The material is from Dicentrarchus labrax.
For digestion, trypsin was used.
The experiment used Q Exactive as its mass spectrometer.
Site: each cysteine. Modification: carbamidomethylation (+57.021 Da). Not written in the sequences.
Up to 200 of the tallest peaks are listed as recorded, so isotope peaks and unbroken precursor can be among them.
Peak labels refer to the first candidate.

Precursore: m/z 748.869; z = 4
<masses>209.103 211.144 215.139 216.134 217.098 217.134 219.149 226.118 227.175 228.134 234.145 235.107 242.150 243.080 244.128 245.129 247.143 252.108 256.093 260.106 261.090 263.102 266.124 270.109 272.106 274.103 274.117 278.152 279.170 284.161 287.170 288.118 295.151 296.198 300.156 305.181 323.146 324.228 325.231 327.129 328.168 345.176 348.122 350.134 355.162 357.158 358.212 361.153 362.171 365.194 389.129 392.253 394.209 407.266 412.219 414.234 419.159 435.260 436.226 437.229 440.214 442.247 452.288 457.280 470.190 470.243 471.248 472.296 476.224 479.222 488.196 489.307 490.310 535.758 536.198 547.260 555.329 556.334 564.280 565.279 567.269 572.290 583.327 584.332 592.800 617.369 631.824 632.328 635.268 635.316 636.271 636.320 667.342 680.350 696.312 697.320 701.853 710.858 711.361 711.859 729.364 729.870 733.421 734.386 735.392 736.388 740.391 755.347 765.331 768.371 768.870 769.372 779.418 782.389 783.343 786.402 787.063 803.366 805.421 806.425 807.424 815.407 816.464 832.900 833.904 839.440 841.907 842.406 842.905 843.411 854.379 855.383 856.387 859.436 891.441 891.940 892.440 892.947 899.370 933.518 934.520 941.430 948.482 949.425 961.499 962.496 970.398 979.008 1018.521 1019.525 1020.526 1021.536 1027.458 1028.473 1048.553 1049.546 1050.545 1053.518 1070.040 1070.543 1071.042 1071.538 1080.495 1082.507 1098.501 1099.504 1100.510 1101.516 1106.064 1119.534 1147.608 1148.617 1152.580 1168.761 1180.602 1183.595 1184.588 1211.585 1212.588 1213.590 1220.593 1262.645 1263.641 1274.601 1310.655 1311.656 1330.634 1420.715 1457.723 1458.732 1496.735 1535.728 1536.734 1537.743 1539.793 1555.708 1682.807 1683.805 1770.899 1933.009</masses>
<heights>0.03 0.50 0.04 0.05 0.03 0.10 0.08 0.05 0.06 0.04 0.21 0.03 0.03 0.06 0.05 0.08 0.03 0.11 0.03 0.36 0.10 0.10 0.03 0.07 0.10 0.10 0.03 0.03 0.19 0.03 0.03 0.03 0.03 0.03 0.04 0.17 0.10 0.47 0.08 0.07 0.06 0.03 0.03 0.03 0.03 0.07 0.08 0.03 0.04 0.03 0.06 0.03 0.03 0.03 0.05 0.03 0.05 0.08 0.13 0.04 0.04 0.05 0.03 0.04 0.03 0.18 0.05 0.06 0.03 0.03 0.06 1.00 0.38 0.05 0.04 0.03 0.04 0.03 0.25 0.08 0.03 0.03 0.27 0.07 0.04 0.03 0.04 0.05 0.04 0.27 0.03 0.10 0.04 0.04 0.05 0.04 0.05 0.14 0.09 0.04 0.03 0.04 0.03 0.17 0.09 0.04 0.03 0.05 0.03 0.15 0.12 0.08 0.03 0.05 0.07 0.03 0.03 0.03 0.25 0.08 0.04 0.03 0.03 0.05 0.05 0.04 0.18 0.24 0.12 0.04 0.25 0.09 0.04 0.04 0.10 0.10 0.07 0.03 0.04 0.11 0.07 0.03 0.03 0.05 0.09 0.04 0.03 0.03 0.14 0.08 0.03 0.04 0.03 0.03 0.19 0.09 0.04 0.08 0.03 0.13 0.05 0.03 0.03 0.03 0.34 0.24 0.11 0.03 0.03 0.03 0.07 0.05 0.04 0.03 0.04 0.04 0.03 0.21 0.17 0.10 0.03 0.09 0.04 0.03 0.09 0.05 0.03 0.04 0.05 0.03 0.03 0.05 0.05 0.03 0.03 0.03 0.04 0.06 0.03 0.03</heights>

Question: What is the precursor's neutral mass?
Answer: 2991.447 Da, found by subtracting 1.00728 from the m/z and multiplying the difference by 4.

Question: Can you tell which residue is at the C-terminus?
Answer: K (lysine).

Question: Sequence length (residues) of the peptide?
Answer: 30 residues in total.

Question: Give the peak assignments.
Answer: y2-H2O+ 216.134; internal-LGG 228.134; y2+ 234.145; internal-AVA 242.150; y5-H2O++ 245.129; internal-GGH 252.108; internal-DSA-H2O 256.093; internal-GAM 260.106; internal-GHA 266.124; b3-H2O+ 272.106; internal-DSA 274.103; y3-H2O+ 287.170; internal-ELG 300.156; y3+ 305.181; internal-GGHA 323.146; internal-SME 348.122; internal-FDS 350.134; internal-PFI 358.212; internal-AMAS 361.153; internal-VFD 362.171; internal-LGGH 365.194; internal-DSAD 389.129; y9-H2O++ 394.209; internal-VDKA 414.234; b4+ 419.159; y4+ 436.226; y4+ isotope 437.229; internal-PFIV 457.280; b10++ 476.224; y6-NH3+ 547.260; y6+ 564.280; y6+ isotope 565.279; y13++ 631.824; y19+++ 632.328; y7+ 635.316; y7+ isotope 636.320; y14++ 667.342; y15-H2O++ 701.853; y15++ 710.858; y15++ isotope 711.361; y15++ 2nd isotope 711.859; b14++ 729.364; b14++ isotope 729.870; y8+ 734.386; y8+ isotope 735.392; a8+ 755.347; b8-H2O+ 765.331; y16++ 768.371; y16++ isotope 768.870; y16++ 2nd isotope 769.372; b8+ 783.343; y9+ 805.421; y9+ isotope 806.425; y9+ 2nd isotope 807.424; y17-H2O++ 832.900; y17++ 841.907; y17++ isotope 842.406; y17++ 2nd isotope 842.905; y17++ 3rd isotope 843.411; b9+ 854.379; b9+ isotope 855.383; b9+ 2nd isotope 856.387; y18++ 891.441; y18++ isotope 891.940; y18++ 2nd isotope 892.440; y18++ 3rd isotope 892.947; y10+ 933.518; y10+ isotope 934.520; y11+ 1048.553; y21++ 1070.040; b11-H2O+ 1080.495; b11+ 1098.501; b11+ isotope 1099.504; b11+ 2nd isotope 1100.510; b11+ 3rd isotope 1101.516; y12+ 1147.608; y12+ isotope 1148.617; a12+ 1183.595; a12+ isotope 1184.588; b12+ 1211.585; b12+ isotope 1212.588; b12+ 2nd isotope 1213.590; y13+ 1262.645; y13+ isotope 1263.641; b13+ 1310.655; b13+ isotope 1311.656; y15+ 1420.715; b14+ 1457.723; b14+ isotope 1458.732; prec++ 1496.735; y16+ 1535.728; y16+ isotope 1536.734; y16+ 2nd isotope 1537.743; y17+ 1682.807; y17+ isotope 1683.805

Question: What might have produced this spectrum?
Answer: ASMELGGHAPFIVFDSADVDKAVAGAMASK
Confidence in the match: secure, 99%

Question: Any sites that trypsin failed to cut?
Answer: It contains 1, located after K21.

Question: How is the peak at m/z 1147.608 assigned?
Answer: The peak at m/z 1147.608 is the ion y12+, which here means the last 12 residues (VDKAVAGAMASK), charge 1+.